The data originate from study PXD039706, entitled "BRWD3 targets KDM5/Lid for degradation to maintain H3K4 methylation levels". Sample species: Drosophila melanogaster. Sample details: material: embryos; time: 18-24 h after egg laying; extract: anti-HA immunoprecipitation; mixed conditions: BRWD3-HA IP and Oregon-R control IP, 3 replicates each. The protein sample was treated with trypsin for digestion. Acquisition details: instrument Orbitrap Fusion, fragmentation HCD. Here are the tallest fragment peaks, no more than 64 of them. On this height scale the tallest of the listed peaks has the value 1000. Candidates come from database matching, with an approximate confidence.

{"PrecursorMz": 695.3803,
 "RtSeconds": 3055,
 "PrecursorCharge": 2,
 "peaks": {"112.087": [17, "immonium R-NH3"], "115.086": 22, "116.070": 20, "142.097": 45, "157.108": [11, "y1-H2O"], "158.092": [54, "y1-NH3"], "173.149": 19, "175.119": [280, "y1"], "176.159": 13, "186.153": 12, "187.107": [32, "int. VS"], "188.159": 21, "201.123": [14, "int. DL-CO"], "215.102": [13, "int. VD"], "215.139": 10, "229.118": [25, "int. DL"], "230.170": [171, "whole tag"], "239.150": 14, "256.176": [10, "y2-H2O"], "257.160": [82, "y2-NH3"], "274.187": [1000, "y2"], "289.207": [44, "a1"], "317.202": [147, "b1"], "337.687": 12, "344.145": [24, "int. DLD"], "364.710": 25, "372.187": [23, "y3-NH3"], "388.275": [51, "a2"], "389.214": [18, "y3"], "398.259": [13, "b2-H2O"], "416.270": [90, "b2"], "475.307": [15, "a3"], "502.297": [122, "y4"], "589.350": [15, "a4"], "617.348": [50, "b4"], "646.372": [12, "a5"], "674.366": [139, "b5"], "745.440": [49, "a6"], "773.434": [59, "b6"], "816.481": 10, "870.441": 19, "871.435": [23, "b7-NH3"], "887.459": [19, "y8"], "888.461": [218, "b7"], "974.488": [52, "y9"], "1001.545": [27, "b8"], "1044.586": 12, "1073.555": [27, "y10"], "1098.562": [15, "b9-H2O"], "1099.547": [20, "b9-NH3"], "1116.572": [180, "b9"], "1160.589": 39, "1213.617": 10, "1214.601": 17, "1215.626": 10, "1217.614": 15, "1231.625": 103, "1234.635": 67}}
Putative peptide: [TMT6plex]-SVSNGVDLDVR
Assignment confidence: very strong
Could also be: -
Modifications: a TMT 6/10/11-plex tag on the N-terminus | Elemental formula: C55[13C]4H101N16[15N]O21 | Calculated mass: 1388.7462 Da | Mass error: -0.1 ppm | Matched intensity: 86% | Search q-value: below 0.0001 | Organism: Drosophila melanogaster | Measured neutral mass: 1388.746 Da | Order not shown by the fragments: none